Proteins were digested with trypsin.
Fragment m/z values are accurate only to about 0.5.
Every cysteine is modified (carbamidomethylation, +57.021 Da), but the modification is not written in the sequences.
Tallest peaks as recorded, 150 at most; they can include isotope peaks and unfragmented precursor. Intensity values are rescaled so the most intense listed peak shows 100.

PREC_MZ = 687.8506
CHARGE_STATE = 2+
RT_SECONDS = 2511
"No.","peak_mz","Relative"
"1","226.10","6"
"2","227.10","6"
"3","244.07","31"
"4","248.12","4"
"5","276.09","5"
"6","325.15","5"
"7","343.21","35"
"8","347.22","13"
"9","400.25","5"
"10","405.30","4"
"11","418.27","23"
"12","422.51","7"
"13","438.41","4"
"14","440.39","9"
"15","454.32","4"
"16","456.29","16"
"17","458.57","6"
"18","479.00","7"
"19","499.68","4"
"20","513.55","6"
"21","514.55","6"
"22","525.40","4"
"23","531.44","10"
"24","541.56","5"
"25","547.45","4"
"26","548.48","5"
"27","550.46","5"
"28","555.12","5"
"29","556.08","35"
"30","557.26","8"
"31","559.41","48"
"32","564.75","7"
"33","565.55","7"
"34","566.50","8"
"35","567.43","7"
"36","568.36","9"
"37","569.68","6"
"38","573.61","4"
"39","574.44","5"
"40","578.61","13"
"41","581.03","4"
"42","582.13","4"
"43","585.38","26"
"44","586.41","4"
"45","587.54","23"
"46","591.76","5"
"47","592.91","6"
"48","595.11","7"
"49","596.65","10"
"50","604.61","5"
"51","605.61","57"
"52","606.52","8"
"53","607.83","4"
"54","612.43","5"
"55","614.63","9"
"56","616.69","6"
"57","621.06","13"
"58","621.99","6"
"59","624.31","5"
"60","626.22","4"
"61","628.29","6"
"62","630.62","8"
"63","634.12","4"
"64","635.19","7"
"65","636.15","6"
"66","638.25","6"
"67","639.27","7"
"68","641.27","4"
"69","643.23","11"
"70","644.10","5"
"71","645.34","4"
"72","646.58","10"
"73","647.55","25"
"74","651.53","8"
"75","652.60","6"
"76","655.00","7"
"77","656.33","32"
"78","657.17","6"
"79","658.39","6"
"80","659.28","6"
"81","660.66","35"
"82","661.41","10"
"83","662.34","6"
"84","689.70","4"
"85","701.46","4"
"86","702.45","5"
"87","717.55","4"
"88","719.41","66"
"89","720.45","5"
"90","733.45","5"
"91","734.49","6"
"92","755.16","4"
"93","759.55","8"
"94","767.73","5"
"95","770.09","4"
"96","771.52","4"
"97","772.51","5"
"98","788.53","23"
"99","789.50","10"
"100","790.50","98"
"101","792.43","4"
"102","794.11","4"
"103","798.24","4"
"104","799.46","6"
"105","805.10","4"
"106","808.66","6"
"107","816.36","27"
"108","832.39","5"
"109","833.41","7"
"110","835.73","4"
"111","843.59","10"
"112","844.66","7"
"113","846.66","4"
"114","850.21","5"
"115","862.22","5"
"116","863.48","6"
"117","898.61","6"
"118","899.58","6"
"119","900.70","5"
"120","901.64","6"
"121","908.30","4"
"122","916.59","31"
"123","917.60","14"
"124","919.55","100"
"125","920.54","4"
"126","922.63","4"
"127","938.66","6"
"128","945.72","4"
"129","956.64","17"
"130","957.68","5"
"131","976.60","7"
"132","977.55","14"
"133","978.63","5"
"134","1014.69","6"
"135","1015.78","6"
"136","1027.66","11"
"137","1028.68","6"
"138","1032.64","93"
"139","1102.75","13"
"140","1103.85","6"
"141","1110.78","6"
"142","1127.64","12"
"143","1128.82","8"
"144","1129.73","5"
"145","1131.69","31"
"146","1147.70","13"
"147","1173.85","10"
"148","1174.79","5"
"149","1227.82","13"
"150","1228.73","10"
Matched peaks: y2+ 248.12; y5+ 559.41; y6+ 719.41; y7+ 790.50; y8+ 919.55; y9+ 1032.64; y10+ 1131.69; y10++ 566.50; y11++ 630.62; b2+ 244.07; b3+ 343.21; b4+ 456.29; b5+ 585.38; b6+ 656.33; b7+ 816.36; b10+ 1127.64; y6-H2O+ 701.46; y6-NH3+ 702.45; b2-H2O+ 226.10; b3-H2O+ 325.15; b5-NH3+ 568.36; b5+ isotope 586.41; b6+ isotope 657.17; y6+ isotope 720.45; y8+ isotope 920.54; b10+ isotope 1128.82
ID: DQVLEACPTLTK
Probability: 99%
Modified residues: only the fixed ones
Calculated monoisotopic mass: 1373.6861 Da
Explained intensity: 41%
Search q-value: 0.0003